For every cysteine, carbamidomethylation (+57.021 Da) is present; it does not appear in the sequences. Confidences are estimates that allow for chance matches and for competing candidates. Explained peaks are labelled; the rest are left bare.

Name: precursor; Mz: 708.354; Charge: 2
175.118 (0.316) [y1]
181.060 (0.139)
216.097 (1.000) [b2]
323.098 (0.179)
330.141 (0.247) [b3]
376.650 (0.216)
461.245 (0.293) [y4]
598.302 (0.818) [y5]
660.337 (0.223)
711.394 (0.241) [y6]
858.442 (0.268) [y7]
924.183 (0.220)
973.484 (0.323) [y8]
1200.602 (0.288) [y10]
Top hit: SQNLDFIHSAQR, probability 0.99
PTMs: none
Elemental formula: C60H94N20O20
Theoretical neutral mass: 1414.6953 Da
Intensity explained: 80%
Bonds covered: 8 of 11
Precursor neutral mass: 1414.693 Da

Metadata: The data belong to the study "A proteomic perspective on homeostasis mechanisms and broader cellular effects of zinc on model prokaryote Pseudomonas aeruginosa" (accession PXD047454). Sample from Pseudomonas aeruginosa PAO1. Recorded for this sample: material: cells; medium: M9 minimal medium; time: 16 h (mid-log phase). The peptides come from proteins digested with trypsin. Spectra from Q Exactive.